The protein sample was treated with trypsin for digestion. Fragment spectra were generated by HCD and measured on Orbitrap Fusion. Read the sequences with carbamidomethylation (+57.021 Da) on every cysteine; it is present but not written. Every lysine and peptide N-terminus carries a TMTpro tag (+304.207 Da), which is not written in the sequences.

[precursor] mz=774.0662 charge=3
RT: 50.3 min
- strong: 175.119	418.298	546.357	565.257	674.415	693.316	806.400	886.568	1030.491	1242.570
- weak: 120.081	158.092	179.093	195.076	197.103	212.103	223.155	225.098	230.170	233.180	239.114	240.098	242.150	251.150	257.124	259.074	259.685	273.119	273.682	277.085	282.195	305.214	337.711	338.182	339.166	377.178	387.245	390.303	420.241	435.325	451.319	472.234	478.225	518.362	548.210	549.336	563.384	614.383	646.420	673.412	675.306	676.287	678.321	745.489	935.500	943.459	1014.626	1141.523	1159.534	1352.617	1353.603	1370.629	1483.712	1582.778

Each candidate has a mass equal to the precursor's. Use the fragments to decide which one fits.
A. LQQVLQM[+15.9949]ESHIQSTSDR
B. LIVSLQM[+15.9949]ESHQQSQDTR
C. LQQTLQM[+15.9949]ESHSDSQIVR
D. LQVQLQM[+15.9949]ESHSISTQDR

Answer: A (LQQVLQM[+15.9949]ESHIQSTSDR).

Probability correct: 99%
Peaks accounted for: 674.415 -> b3, 418.298 -> b1, 546.357 -> b2, 175.119 -> y1, 693.316 -> y6, 806.400 -> y7, 886.568 -> b5, 565.257 -> y5, 1030.491 -> y9, 1242.570 -> y11-CH4SO, 943.459 -> y8, 305.214 -> cleaved tag, 1483.712 -> y13-CH4SO, 676.287 -> y6-NH3, 1014.626 -> b6, 1159.534 -> y10, 390.303 -> a1, 675.306 -> y6-H2O, 1370.629 -> y12-CH4SO, 242.150 -> internal LQ, 225.098 -> internal SH, 223.155 -> internal HI-CO, 646.420 -> a3, 478.225 -> y4, 377.178 -> y3, 158.092 -> y1-NH3, 338.182 -> internal SHI, 197.103 -> internal SH-CO, 472.234 -> y8++, 257.124 -> internal QQ, 251.150 -> internal HI, 1141.523 -> y10-H2O, 259.074 -> internal M[+15.9949]E-H2O, 518.362 -> a2, 277.085 -> internal M[+15.9949]E, 1582.778 -> y14-CH4SO, 273.119 -> y2-NH3